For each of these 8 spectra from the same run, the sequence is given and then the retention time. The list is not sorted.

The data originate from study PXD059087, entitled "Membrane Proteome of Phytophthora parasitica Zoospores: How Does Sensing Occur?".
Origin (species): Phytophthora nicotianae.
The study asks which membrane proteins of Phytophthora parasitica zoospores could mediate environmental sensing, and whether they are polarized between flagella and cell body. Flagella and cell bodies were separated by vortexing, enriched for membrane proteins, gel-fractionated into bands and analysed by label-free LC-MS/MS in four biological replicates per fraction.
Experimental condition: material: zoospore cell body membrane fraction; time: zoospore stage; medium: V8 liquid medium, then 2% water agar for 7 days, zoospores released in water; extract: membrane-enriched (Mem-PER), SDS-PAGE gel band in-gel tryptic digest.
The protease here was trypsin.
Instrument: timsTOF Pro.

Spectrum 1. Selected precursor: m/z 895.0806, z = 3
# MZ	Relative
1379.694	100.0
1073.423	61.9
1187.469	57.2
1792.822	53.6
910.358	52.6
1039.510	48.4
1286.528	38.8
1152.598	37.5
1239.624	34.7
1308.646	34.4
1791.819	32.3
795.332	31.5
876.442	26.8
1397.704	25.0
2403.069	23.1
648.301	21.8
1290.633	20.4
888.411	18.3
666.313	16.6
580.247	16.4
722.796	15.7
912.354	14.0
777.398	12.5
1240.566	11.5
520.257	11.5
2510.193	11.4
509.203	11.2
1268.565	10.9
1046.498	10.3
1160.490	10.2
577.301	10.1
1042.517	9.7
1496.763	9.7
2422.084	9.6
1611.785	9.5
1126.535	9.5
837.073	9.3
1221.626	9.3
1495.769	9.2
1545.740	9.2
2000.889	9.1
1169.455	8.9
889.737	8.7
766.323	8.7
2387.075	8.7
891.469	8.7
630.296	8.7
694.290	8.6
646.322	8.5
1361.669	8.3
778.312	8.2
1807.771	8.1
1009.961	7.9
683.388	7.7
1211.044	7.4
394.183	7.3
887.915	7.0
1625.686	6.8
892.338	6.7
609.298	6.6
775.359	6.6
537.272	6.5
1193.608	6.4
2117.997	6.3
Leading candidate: VYGSGTTPLYLSSAVNYDTNAN[Deamidated]SC[Carbamidomethyl]K, 98%
Annotated peaks:
| m/z | ion |
|---|---|
| 394.183 | y(3) |
| 509.203 | y(4) |
| 580.247 | y(5) |
| 648.301 | b(7)-H2O |
| 666.313 | b(7) |
| 694.290 | y(6) |
| 722.796 | y(13)++ |
| 766.323 | y(14)++ |
| 778.312 | y(7)-NH3 |
| 795.332 | y(7) |
| 876.442 | b(9) |
| 892.338 | y(8)-H2O |
| 910.358 | y(8) |
| 1039.510 | b(10) |
| 1073.423 | y(9) |
| 1152.598 | b(11) |
| 1169.455 | y(10)-H2O |
| 1187.469 | y(10) |
| 1211.044 | y(23)++ |
| 1221.626 | b(12)-H2O |
| 1239.624 | b(12) |
| 1286.528 | y(11) |
| 1308.646 | b(13)-H2O |
| 1379.694 | b(14)-H2O |
| 1397.704 | b(14) |
| 1496.763 | b(15) |
| 1807.771 | y(16) |
| 2000.889 | y(18)-NH3 |
| 2403.069 | y(23)-H2O |
Retention time: 31.2 min

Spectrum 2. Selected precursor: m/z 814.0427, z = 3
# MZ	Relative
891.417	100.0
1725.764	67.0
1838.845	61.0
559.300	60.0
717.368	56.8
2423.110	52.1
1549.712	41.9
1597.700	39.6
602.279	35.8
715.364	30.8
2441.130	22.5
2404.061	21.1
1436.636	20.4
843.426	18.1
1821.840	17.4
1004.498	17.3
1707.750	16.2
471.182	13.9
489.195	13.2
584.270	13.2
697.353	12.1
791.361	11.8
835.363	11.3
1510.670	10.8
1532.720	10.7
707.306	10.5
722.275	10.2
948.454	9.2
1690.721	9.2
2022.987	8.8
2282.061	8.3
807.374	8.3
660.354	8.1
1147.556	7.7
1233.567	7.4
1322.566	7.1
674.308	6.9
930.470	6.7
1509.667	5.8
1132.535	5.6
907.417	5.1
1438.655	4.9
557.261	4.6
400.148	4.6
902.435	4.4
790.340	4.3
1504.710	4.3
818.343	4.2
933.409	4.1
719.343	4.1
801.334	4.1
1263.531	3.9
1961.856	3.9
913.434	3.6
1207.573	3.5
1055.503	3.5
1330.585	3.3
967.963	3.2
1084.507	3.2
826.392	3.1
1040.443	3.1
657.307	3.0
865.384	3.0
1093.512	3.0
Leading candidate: SADGSAIIQSYNDNLC[Propionamide]GTPWTR, 90%
Annotated peaks:
| m/z | ion |
|---|---|
| 400.148 | b(5)-H2O |
| 471.182 | b(6)-H2O |
| 489.195 | b(6) |
| 559.300 | y(4) |
| 584.270 | b(7)-H2O |
| 602.279 | b(7) |
| 660.354 | y(5) |
| 674.308 | y(11)++ |
| 697.353 | b(8)-H2O |
| 715.364 | b(8) |
| 717.368 | y(6) |
| 790.340 | y(13)-H2O++ |
| 826.392 | b(9)-NH3 |
| 843.426 | b(9) |
| 891.417 | y(7) |
| 913.434 | b(10)-NH3 |
| 930.470 | b(10) |
| 967.963 | y(16)-NH3++ |
| 1004.498 | y(8) |
| 1055.503 | y(18)++ |
| 1093.512 | b(11) |
| 1132.535 | y(20)-H2O++ |
| 1207.573 | b(12) |
| 1233.567 | y(10) |
| 1322.566 | b(13) |
| 1330.585 | y(11)-NH3 |
| 1436.636 | b(14) |
| 1510.670 | y(12) |
| 1549.712 | b(15) |
| 1597.700 | y(13) |
| 1707.750 | y(14)-H2O |
| 1725.764 | y(14) |
| 1821.840 | y(15)-NH3 |
| 1838.845 | y(15) |
| 1961.856 | b(19)-NH3 |
| 2022.987 | y(17) |
| 2282.061 | y(20) |
Retention time: 32.6 min

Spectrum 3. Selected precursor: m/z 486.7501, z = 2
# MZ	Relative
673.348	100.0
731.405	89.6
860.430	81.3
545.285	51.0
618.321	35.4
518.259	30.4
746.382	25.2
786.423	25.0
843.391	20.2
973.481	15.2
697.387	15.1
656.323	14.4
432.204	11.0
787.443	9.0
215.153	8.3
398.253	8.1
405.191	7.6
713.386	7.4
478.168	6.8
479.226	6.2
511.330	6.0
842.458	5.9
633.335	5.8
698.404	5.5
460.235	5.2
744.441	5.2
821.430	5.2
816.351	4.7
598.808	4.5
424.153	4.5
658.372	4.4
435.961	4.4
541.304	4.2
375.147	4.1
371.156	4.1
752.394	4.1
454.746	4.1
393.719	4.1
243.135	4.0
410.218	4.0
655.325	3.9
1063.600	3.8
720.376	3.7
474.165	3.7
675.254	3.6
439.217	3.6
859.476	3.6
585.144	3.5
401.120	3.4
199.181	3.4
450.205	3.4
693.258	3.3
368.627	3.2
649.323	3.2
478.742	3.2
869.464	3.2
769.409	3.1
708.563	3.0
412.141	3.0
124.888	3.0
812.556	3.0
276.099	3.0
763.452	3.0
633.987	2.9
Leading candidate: DALQLRPC[Carbamidomethyl], 98%
Annotated peaks:
| m/z | ion |
|---|---|
| 276.099 | y(2) |
| 393.719 | y(6)++ |
| 398.253 | internal-QLR |
| 432.204 | y(3) |
| 541.304 | b(5) |
| 545.285 | y(4) |
| 656.323 | y(5)-NH3 |
| 673.348 | y(5) |
| 697.387 | b(6) |
| 769.409 | y(6)-NH3 |
| 786.423 | y(6) |
Retention time: 20.3 min

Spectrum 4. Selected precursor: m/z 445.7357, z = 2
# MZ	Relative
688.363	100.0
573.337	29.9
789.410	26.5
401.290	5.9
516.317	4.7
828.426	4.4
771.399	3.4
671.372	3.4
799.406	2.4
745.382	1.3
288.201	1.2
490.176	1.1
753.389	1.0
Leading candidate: TTDGDIIR, 99%
Annotated peaks:
| m/z | ion |
|---|---|
| 288.201 | y(2) |
| 401.290 | y(3) |
| 490.176 | b(5) |
| 516.317 | y(4) |
| 573.337 | y(5) |
| 688.363 | y(6) |
| 771.399 | y(7)-H2O |
| 789.410 | y(7) |
Retention time: 11.0 min

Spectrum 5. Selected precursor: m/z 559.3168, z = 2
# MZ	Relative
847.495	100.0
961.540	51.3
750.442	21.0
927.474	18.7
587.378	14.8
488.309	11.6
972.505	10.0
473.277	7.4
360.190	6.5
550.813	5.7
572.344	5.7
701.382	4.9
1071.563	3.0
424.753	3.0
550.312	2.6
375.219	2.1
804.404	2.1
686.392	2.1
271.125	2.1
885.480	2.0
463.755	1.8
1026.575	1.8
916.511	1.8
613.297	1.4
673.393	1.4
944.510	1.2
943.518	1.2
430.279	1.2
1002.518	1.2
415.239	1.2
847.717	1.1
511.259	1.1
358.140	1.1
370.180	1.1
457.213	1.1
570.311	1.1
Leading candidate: GVNPYVIVEK, 99%
Annotated peaks:
| m/z | ion |
|---|---|
| 360.190 | internal-PYV |
| 473.277 | internal-PYVI |
| 488.309 | y(4) |
| 550.312 | parent-H2O++ |
| 572.344 | internal-PYVIV |
| 587.378 | y(5) |
| 613.297 | b(6)-NH3 |
| 750.442 | y(6) |
| 847.495 | y(7) |
| 944.510 | y(8)-NH3 |
| 961.540 | y(8) |
Retention time: 24.3 min

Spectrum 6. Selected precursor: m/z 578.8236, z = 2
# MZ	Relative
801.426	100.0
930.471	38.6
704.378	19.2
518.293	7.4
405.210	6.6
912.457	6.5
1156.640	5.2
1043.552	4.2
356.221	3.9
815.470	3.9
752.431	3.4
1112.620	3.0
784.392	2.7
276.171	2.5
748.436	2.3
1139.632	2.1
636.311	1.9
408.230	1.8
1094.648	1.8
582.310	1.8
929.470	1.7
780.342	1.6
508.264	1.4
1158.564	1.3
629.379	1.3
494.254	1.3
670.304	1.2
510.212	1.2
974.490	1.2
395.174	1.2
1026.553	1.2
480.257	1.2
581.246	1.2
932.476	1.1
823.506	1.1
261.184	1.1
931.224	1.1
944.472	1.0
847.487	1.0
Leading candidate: LLQ[Deamidated]PWLETR, 99%
Annotated peaks:
| m/z | ion |
|---|---|
| 276.171 | y(2) |
| 356.221 | b(3) |
| 405.210 | y(3) |
| 518.293 | y(4) |
| 704.378 | y(5) |
| 752.431 | b(6) |
| 784.392 | y(6)-NH3 |
| 801.426 | y(6) |
| 912.457 | y(7)-H2O |
| 930.471 | y(7) |
| 1043.552 | y(8) |
| 1156.640 | parent |
Retention time: 31.8 min

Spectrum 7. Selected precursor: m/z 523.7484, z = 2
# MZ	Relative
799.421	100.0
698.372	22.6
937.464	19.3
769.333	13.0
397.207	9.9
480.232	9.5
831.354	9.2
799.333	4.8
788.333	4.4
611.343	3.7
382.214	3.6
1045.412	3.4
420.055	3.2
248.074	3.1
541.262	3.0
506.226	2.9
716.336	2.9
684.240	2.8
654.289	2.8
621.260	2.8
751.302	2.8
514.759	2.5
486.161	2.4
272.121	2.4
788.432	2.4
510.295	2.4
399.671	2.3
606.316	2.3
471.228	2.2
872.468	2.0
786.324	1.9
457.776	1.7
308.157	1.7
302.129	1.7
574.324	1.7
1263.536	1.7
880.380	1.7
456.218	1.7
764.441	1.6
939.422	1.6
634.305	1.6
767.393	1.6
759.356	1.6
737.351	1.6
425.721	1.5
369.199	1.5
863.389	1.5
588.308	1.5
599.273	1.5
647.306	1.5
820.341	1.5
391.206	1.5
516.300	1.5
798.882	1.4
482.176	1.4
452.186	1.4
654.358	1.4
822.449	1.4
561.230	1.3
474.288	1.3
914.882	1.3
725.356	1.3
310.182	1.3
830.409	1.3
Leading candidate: SC[Carbamidomethyl]TSTLSYK, 99%
Annotated peaks:
| m/z | ion |
|---|---|
| 248.074 | b(2) |
| 310.182 | y(2) |
| 391.206 | y(7)-H2O++ |
| 397.207 | y(3) |
| 471.228 | y(8)-H2O++ |
| 480.232 | y(8)++ |
| 510.295 | y(4) |
| 611.343 | y(5) |
| 698.372 | y(6) |
| 799.421 | y(7) |
Retention time: 9.8 min

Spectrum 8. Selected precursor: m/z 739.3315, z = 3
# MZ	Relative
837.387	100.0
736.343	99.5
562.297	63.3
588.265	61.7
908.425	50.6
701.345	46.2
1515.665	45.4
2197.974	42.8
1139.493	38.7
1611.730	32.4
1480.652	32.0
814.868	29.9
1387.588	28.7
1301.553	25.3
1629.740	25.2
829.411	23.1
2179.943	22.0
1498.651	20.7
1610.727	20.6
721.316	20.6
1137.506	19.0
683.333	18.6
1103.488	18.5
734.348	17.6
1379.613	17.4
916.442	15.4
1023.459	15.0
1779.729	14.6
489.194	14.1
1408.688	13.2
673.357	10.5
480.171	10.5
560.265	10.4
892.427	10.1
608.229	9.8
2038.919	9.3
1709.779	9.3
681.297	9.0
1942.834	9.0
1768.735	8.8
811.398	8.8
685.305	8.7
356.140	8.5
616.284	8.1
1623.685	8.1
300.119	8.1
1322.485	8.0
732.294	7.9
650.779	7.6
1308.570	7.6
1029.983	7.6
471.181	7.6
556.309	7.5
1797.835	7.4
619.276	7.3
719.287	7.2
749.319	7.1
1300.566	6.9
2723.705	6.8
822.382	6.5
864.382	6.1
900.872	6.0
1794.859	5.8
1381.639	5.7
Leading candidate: SADGSAVIQSYNDATC[Propionamide]GTAGTR, 90%
Annotated peaks:
| m/z | ion |
|---|---|
| 471.181 | b(6)-H2O |
| 480.171 | internal-SYND |
| 489.194 | b(6) |
| 560.265 | a(7) |
| 562.297 | y(6) |
| 588.265 | b(7) |
| 650.779 | y(12)++ |
| 673.357 | a(8) |
| 683.333 | b(8)-H2O |
| 685.305 | y(13)-H2O++ |
| 701.345 | b(8) |
| 736.343 | y(7) |
| 749.319 | y(14)-H2O++ |
| 811.398 | b(9)-H2O |
| 814.868 | y(15)++ |
| 829.411 | b(9) |
| 837.387 | y(8) |
| 908.425 | y(9) |
| 916.442 | b(10) |
| 1023.459 | y(10) |
| 1137.506 | y(11) |
| 1300.566 | y(12) |
| 1308.570 | b(13) |
| 1379.613 | b(14) |
| 1387.588 | y(13) |
| 1480.652 | b(15) |
| 1498.651 | y(14)-NH3 |
| 1515.665 | y(14) |
| 1610.727 | y(15)-H2O |
| 1611.730 | y(15)-NH3 |
| 1709.779 | y(16)-H2O |
Retention time: 21.4 min